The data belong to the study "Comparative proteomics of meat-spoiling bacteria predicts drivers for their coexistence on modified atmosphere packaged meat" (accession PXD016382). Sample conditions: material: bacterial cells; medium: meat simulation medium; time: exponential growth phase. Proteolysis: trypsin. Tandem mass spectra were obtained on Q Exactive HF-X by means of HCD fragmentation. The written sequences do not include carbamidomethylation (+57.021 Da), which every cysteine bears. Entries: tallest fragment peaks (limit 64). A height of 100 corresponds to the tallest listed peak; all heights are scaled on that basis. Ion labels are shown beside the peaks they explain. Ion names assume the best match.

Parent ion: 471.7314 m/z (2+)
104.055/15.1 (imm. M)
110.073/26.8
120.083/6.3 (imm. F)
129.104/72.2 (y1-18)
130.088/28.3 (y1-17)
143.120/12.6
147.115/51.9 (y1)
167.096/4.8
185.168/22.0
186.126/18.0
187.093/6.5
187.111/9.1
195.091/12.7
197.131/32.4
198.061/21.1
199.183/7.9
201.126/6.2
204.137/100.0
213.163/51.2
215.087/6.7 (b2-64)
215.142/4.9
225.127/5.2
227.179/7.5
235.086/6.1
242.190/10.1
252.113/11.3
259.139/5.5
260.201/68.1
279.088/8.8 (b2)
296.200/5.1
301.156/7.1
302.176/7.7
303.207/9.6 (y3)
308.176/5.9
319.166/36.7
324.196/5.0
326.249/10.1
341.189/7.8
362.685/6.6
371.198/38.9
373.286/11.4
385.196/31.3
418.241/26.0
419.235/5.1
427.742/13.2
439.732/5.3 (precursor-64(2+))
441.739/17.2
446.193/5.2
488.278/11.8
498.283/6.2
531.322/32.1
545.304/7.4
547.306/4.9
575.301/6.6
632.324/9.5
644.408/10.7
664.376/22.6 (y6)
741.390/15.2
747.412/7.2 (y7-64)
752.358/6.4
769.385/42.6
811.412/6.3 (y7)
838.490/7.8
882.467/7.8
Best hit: MM[Oxidation]FVDGVK
Posterior probability: 0.70
Competing matches: M[Oxidation]MFVDGVK (confidence 0.15)
Positional isomers that this scan does not fully resolve.
Protein: GTPase Obg (obgE, A0A2X0QI09); Protein positions: 1-8; Measured neutral mass: 941.448 Da